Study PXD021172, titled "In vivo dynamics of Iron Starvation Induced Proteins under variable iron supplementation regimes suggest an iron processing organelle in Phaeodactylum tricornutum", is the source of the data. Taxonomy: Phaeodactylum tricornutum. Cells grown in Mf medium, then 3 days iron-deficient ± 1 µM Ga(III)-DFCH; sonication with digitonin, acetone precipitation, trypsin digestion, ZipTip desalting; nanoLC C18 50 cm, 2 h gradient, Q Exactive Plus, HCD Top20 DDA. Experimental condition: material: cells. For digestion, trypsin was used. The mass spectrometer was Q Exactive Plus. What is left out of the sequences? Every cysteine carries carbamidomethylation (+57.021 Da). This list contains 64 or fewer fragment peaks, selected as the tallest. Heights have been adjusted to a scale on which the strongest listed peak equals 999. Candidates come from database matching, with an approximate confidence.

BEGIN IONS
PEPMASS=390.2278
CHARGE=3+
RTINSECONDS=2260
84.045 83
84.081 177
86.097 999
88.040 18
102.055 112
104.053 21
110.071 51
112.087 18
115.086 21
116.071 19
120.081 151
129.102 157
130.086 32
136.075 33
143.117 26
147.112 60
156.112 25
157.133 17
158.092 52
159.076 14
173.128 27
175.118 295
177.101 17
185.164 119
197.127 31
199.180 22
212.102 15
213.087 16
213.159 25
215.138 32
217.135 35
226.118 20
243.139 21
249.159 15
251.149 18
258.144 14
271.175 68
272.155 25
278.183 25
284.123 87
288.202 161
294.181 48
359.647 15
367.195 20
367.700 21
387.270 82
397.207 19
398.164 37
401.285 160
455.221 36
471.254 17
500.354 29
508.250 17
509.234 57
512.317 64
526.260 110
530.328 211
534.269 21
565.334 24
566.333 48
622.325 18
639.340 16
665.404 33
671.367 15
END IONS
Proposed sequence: KNPDALELLR
Est. probability: 0.99
Next best: none in contention
Calculated monoisotopic mass: 1167.6612 Da; Bonds covered: 6 of 9; Organism: Phaeodactylum tricornutum; Observed mass: 1167.662 Da; Order not shown by the fragments: K1-D4
Labelled peaks: 175.118 (y1), 288.202 (y2), 401.285 (y3), 530.328 (y4), 455.221 (b4), 526.260 (b5), 639.340 (b6), 158.092 (y1-NH3), 271.175 (y2-NH3), 512.317 (y4-H2O), 226.118 (b2-NH3), 508.250 (b5-H2O), 509.234 (b5-NH3), 212.102 (NP internal), 213.087 (PD internal), 284.123 (PDA internal), 397.207 (PDAL internal), 398.164 (NPDA internal), 84.045 (E-H2O immonium), 84.081 (K-NH3 immonium), 86.097 (L/I immonium), 88.040 (D immonium), 102.055 (E immonium), 112.087 (R-NH3 immonium)